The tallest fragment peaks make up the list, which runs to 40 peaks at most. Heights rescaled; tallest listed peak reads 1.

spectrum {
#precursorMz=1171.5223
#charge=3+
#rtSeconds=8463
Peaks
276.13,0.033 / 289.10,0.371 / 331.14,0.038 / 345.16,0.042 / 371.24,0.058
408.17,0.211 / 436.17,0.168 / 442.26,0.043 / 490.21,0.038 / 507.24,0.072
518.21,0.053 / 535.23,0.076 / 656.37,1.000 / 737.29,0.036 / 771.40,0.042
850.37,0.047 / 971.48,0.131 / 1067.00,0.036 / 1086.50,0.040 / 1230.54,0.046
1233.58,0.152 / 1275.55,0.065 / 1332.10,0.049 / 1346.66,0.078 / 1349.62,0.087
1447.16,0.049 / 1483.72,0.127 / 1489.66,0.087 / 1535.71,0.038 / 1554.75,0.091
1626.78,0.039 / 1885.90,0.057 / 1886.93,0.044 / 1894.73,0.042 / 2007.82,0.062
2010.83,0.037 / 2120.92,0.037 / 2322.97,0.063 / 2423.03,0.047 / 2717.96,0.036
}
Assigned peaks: 371.24 is y3 +PVR | 656.37 is y6 +PST | 771.40 is y7 +D | 971.48 is y9 +AE | 1086.50 is y10 +D | 1233.58 is y11 +F | 1346.66 is y12 +L | 1483.72 is y13 +H | 1554.75 is y14 +A | 1885.90 is y17 +PYA | 1067.00 is y19²⁺ +C[Carbamidomethyl]S | 1275.55 is y22²⁺ +C[Carbamidomethyl]QE | 1332.10 is y23²⁺ +L | 1489.66 is y26²⁺ +SDL | 289.10 is b3 +C[Carbamidomethyl]AG | 436.17 is b4 +F | 535.23 is b5 +V | 737.29 is b7 +SD | 850.37 is b8 +L | 408.17 is a4 | 507.24 is a5 | 276.13 is internal AGF
What it could be: {"C[Carbamidomethyl]AGFVSDLLC[Carbamidomethyl]QEC[Carbamidomethyl]SPYAAHLFDAEDPSTPVR": "confident"}
Molecular formula: C151H226N40O51S3
Calculated monoisotopic mass: 3511.5483 Da
Precursor error: -0.9 ppm
Explained intensity: 78%
Backbone bonds with an ion: 17 of 30
Protein match: HHIP like 1 (HHIPL1, A0A671XGL2)
Location: 89-119
Stretches of unproven order: C1-G3, S6-D7, C10-E12, C13-S14, P15-A17, A23-E24, P26-T28, P29-R31

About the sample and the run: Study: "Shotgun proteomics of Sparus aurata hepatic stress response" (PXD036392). The sample originates from Sparus aurata. The sample: material: liver; trial: net handling; time: 45 days. The digesting enzyme was trypsin. For these measurements the instrument was Q Exactive.